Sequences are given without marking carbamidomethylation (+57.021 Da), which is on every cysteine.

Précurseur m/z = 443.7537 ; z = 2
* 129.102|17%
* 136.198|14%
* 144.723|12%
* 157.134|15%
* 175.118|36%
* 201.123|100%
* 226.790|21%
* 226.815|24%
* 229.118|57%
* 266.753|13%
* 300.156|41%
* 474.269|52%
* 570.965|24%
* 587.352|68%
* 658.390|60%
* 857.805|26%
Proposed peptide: DLALIADR
Match confidence: 99%
Chemical formula: C38H67N11O13
Mass error: +1.0 ppm
Explained intensity: 71%
Backbone bonds with an ion: 4 of 7
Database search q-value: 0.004
Neutral mass: 885.493 Da
Assignments: 175.118 y1, 201.123 a2, 229.118 b2, 300.156 b3, 474.269 y4, 587.352 y5, 658.390 y6

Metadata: Proteolysis was carried out with trypsin. Data acquired on Orbitrap Exploris 240.